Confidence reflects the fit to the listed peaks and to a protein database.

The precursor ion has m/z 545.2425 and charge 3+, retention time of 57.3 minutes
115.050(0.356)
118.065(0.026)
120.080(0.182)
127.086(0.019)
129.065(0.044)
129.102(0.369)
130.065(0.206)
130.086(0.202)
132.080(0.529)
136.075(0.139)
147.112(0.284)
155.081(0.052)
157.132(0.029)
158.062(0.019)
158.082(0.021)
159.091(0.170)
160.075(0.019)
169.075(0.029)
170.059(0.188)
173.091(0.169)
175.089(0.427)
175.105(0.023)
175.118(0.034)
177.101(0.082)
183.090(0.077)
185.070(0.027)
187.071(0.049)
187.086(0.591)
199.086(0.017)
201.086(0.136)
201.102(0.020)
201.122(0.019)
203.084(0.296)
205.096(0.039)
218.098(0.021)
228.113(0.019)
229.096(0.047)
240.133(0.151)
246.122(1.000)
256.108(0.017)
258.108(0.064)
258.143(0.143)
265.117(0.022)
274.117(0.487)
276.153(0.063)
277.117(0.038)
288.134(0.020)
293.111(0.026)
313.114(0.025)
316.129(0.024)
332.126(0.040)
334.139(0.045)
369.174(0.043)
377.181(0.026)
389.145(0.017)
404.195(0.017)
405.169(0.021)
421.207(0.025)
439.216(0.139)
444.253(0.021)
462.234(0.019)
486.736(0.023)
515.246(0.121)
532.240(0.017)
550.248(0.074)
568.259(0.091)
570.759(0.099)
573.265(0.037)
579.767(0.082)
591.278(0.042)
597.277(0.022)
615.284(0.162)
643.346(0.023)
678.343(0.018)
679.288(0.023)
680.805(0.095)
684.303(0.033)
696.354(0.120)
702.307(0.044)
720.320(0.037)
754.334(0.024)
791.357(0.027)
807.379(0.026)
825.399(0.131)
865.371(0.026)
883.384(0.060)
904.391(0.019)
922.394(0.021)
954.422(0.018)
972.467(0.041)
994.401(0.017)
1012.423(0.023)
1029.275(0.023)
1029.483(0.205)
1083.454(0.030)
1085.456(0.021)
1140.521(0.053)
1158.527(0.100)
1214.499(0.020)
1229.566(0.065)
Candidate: SWMAEGFEKEYEK [firm]
Chemical formula: C74H104N16O24S
Calculated mass: 1632.7130 Da
Backbone bonds with an ion: 11 of 12
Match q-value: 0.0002
Source protein: Putative Monoheme cytochrome c (NITMOv2_0733, A0A0K2G8I5)
Protein positions: 216-228
Peak annotations: [(147.112, "y1 +K"), (276.153, "y2 +E"), (439.216, "y3 +Y"), (568.259, "y4 +E"), (696.354, "y5 +K"), (825.399, "y6 +E"), (972.467, "y7 +F"), (486.736, "y7 2+"), (1029.483, "y8 +G"), (515.246, "y8 2+"), (1158.527, "y9 +E"), (579.767, "y9 2+"), (1229.566, "y10 +A"), (615.284, "y10 2+"), (680.805, "y11 2+ +M"), (274.117, "b2 +SW"), (129.102, "y1-H2O"), (130.086, "y1-NH3"), (258.143, "y2-H2O"), (130.065, "y2-NH3 2+"), (421.207, "y3-H2O"), (550.248, "y4-H2O"), (678.343, "y5-H2O"), (807.379, "y6-H2O"), (404.195, "y6-H2O 2+"), (1140.521, "y9-H2O"), (570.759, "y9-H2O 2+"), (256.108, "b2-H2O"), (246.122, "a2"), (173.091, "internal AE-CO"), (175.089, "internal MA-CO"), (177.101, "internal GF-CO"), (187.071, "internal EG"), (201.086, "internal AE"), (203.084, "internal MA"), (205.096, "internal GF"), (258.108, "internal AEG"), (265.117, "internal EY-CO"), (277.117, "internal FE"), (293.111, "internal EY"), (316.129, "internal EGF-H2O"), (332.126, "internal MAE"), (334.139, "internal EGF"), (389.145, "internal MAEG"), (462.234, "internal GFEK"), (120.080, "F immonium"), (136.075, "Y immonium"), (159.091, "W immonium")]

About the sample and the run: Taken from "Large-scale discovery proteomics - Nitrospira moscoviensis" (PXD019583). Source species: Nitrospira moscoviensis. Digest: trypsin. Data were collected on Q Exactive.